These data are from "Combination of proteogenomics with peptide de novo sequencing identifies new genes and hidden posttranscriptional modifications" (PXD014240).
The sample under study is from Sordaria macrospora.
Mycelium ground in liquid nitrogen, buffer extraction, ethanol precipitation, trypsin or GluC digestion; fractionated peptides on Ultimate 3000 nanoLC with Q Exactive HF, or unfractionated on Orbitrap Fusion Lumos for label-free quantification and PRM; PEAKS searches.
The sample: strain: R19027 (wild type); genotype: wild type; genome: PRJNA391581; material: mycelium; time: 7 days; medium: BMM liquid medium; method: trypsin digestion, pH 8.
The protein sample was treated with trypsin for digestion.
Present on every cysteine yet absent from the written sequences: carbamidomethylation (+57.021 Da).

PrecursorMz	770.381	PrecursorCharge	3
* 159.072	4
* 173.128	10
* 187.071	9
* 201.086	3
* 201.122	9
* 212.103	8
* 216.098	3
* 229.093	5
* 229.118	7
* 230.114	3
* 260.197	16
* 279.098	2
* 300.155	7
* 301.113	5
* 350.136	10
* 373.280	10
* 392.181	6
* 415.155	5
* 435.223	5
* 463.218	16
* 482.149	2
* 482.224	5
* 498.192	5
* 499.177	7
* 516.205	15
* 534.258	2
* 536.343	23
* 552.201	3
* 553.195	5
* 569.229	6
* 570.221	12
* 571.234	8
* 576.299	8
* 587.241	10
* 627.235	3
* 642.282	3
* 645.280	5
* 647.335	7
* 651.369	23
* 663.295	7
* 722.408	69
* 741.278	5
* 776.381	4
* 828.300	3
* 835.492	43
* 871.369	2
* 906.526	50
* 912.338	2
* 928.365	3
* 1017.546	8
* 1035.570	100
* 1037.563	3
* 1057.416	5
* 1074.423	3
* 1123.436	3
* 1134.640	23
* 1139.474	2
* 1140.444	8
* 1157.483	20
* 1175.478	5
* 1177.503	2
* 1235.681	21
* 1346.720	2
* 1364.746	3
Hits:
1) GENNTAGNSTQTVEALADYLIK | 99%
Calculated monoisotopic mass: 2308.1183 Da
Explained intensity: 86%
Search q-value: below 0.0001
From protein: Profilin (SMACR_00958, A0A8S8ZRR2)
Protein positions: 109-130
Taxon: Sordaria macrospora
Precursor neutral mass: 2308.121 Da
Termini: one end was not made by the enzyme
Residues whose order the peaks leave open: G1-E2, G7-Q11, I21-K22
Ion assignments:
m/z 260.197: y2 +IK
m/z 373.280: y3 +L
m/z 536.343: y4 +Y
m/z 651.369: y5 +D
m/z 722.408: y6 +A
m/z 835.492: y7 +L
m/z 906.526: y8 +A
m/z 1035.570: y9 +E
m/z 1134.640: y10 +V
m/z 1235.681: y11 +T
m/z 187.071: b2 +GE
m/z 301.113: b3 +N
m/z 415.155: b4 +N
m/z 516.205: b5 +T
m/z 587.241: b6 +A
m/z 1175.478: b12
m/z 1017.546: y9-H2O
m/z 1346.720: y12-NH3
m/z 498.192: b5-H2O
m/z 499.177: b5-NH3
m/z 569.229: b6-H2O
m/z 570.221: b6-NH3
m/z 627.235: b7-NH3
m/z 741.278: b8-NH3
m/z 828.300: b9-NH3
m/z 928.365: b10-H2O
m/z 1057.416: b11-NH3
m/z 1157.483: b12-H2O
m/z 173.128: internal TV-CO
m/z 201.086: internal EA
m/z 201.122: internal TV
m/z 212.103: internal TQ-H2O
m/z 216.098: internal NT
m/z 229.093: internal NN
m/z 229.118: internal VE
m/z 230.114: internal TQ
m/z 279.098: internal DY
m/z 300.155: internal VEA
m/z 350.136: internal ADY
m/z 392.181: internal DYL
m/z 463.218: internal LADY